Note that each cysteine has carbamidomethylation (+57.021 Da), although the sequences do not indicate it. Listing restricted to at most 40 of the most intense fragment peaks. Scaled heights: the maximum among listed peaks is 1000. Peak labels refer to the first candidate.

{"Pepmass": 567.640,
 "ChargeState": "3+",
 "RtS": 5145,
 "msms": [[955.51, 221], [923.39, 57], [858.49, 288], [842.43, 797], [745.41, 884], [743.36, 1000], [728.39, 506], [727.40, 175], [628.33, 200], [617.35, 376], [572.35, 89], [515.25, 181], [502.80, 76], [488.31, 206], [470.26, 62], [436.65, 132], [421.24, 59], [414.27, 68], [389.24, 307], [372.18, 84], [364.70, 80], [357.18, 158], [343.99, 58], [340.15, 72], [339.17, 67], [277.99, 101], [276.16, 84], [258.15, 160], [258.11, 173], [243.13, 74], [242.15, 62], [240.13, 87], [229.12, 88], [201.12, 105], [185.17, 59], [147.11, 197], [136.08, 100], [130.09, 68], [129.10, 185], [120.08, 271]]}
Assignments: 129.10 is y1-H2O; 130.09 is y1-NH3; 147.11 is y1; 201.12 is internal ID-CO; 229.12 is internal ID; 240.13 is b2-NH3; 242.15 is internal IQ; 243.13 is internal EI; 258.11 is internal QE; 258.15 is y2-H2O; 276.16 is y2; 339.17 is internal QEV-H2O; 357.18 is internal QEV; 372.18 is b6^2; 389.24 is y3; 421.24 is y7-NH3^2; 488.31 is y4; 515.25 is b4; 617.35 is y5; 628.33 is b5; 727.40 is y6-H2O; 728.39 is y6-NH3; 743.36 is b6; 745.41 is y6; 842.43 is b7; 858.49 is y7; 955.51 is b8
Suggested sequence: KQEEIDVIQEVLEK as its M+1 isotope (confidence 90%)
PTMs: none
Matched intensity: 85%
Cleavages seen: 10 of 13
Protein: Midasin (MDN1, Q9NU22)
Location: 1312-1325
Residues whose order the peaks leave open: K1-E4

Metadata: Sample: Homo sapiens. Experimental condition: material: cultured cells; fraction: HILIC fraction 10. The digest was prepared with trypsin. Spectra were acquired by HCD fragmentation.